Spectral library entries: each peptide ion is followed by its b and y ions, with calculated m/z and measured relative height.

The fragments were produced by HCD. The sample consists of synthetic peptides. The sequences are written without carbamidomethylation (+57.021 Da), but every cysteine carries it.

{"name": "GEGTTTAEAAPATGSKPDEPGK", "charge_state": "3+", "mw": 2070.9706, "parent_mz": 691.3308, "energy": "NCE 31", "mass": [147.11,187.07,204.13,244.09,301.19,345.14,385.71,430.23,446.19,457.73,508.26,543.77,545.26,547.24,592.30,627.82,642.31,663.34,727.86,763.38,770.40,813.90,857.44,864.43,914.46,914.95,934.93,943.46,1015.51,1086.54,1183.60,1254.63,1325.67,1454.71], "relInt": [6,34,6,15,47,12,1,11,3,2,9,3,5,2,100,28,36,25,27,30,5,20,6,14,19,1,1,3,16,8,82,12,6,2], "ion": ["y1","b2","y2","b3","y3","b4","y7++","y4","b5","y9++","y10++","y11++","y5","b6","y12++","y13++","y6","y14++","y15++","y16++","y7","y17++","y8","y18++","y9","y19++","b20++","y20++","y10","y11","y12","y13","y14","y15"]}

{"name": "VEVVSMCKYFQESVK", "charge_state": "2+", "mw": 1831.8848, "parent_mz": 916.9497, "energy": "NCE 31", "mass": [147.11,229.12,246.18,328.19,333.21,427.26,462.26,514.29,590.31,594.79,645.33,660.31,703.83,737.38,750.85,753.36,802.89,867.42,900.45,933.45,1028.54,1096.52,1188.57,1243.58,1319.61,1371.64,1406.64,1500.69,1505.71,1604.78], "relInt": [16,100,10,76,21,10,10,7,11,3,3,3,27,16,2,29,32,9,27,2,12,8,29,8,14,2,43,3,16,2], "ion": ["y1","b2","y2","b3","y3","b4","y4","b5","y5","y9++","b6","y10++","y11++","y6","b12++","y12++","y13++","y14++","y7","b8","y8","b9","y9","b10","y10","b11","y11","b12","y12","y13"]}

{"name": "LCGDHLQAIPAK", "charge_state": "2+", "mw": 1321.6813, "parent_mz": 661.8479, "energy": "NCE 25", "mass": [147.11,218.15,274.12,315.20,428.29,439.27,446.17,448.21,499.32,525.29,583.23,605.31,627.38,696.31,740.47,824.37,877.53,895.41,1008.49,1049.57,1176.58], "relInt": [19,6,9,100,6,2,5,3,5,9,4,15,6,9,5,7,8,22,91,16,5], "ion": ["y1","y2","b2","y3","y4","y8++","b4","b8++","y5","y10++","b5","y11++","y6","b6","y7","b7","y8","b8","b9","y10","b11"]}

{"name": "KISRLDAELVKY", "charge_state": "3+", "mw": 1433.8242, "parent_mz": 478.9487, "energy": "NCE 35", "mass": [182.08,310.18,357.22,409.24,457.26,513.80,563.33,597.33,653.87,913.51,1026.59,1125.66], "relInt": [100,74,9,9,43,43,9,17,17,22,22,9], "ion": ["y1","y2","b6++","y3","b8++","b9++","b10++","y10++","y11++","b8","b9","b10"]}

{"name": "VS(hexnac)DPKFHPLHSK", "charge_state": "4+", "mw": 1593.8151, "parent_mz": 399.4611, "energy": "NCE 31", "mass": [147.11,234.14,291.17,364.21,371.20,433.24,484.29,497.29,545.81,581.34,603.32,718.40,865.47,993.56,1090.62], "relInt": [6,15,17,11,14,4,7,6,100,35,7,9,17,4,2], "ion": ["y1","y2","y5++","y9+++","y3","y7++","y4","y8++","y9++","y5","y10++","y6","y7","y8","y9"]}

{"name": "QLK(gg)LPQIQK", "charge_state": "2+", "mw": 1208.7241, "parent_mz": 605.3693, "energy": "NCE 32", "mass": [147.11,242.15,275.17,388.26,484.29,484.80,516.31,613.37,694.42,726.45,968.59], "relInt": [24,8,14,17,9,3,4,100,3,38,13], "ion": ["y1","b2","y2","y3","b3","y7++","y4","y5","b5","y6","y7"]}

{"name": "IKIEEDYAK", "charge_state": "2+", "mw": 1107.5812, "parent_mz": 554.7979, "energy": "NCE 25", "mass": [147.11,218.15,242.19,355.27,381.21,484.31,496.24,498.26,613.36,625.28,728.38,754.33,867.41,891.45,962.48,995.50], "relInt": [4,2,30,7,8,2,3,48,1,6,6,23,100,2,4,4], "ion": ["y1","y2","b2","b3","y3","b4","y4","y8++","b5","y5","b6","y6","y7","b7","b8","y8"]}

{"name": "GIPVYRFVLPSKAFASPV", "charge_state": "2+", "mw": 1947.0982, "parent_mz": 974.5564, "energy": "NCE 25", "mass": [171.11,215.14,268.17,302.17,367.23,520.28,530.30,591.31,686.40,714.92,719.41,788.46,791.44,806.44,823.97,833.47,867.49,889.50,903.49,916.02,932.54,946.05,1016.58,1045.62,1142.67,1229.70,1262.71,1357.80,1428.84,1575.90,1646.94,1733.97], "relInt": [4,35,3,14,2,5,2,6,5,14,2,18,2,2,16,3,45,44,34,7,30,1,9,100,2,4,1,8,5,2,5,5], "ion": ["b2","y2","b3","y3","b4","y5","b5","y6","b6","b13++","y7","b14++","y14++","y8","b15++","b7","b16++","y16++","y9","b17++","b8","y17++","y10","b9","b10","b11","y12","b12","b13","b14","b15","b16"]}

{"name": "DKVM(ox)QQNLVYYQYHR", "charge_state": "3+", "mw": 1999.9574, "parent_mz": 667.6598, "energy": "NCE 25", "mass": [175.12,238.12,244.13,302.15,312.18,343.20,373.68,383.69,430.70,465.22,475.24,487.24,490.23,514.75,536.78,571.29,603.30,618.29,628.31,692.34,699.84,746.35,756.37,766.36,829.89,845.40,860.39,879.43,913.93,929.43,973.48,1028.49,1072.55,1141.58,1235.61], "relInt": [10,1,11,4,9,6,3,14,42,44,20,75,6,15,16,4,27,10,4,3,3,5,4,48,11,3,29,15,3,100,29,25,19,3,4], "ion": ["y1","y3++","b2","y4++","y2","b3","b6++","y5++","b7++","y6++","y3","b8++","b4","y7++","b9++","y8++","y4","b5","y9++","y10++","b11++","b6","y11++","y5","y12++","b13++","b7","y13++","b14++","y6","b8","y7","b9","y8","b10"]}

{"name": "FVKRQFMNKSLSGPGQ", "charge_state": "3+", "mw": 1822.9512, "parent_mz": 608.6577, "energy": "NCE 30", "mass": [147.08,204.10,247.14,301.15,358.17,403.74,445.20,469.26,526.28,558.29,590.33,633.84,659.40,690.38,733.90,762.41,773.42,789.41,806.47,810.94,838.95,839.45,887.46,937.51,1051.55,1179.65], "relInt": [100,16,9,45,17,2,7,5,3,1,11,10,5,18,21,60,5,30,5,5,6,52,6,6,8,1], "ion": ["y1","y2","b2","y3","y4","b6++","y5","b7++","b8++","y6","b9++","b10++","b5","b11++","b12++","b13++","y8","y14++","b6","b14++","y15++","b15++","y9","b7","b8","b9"]}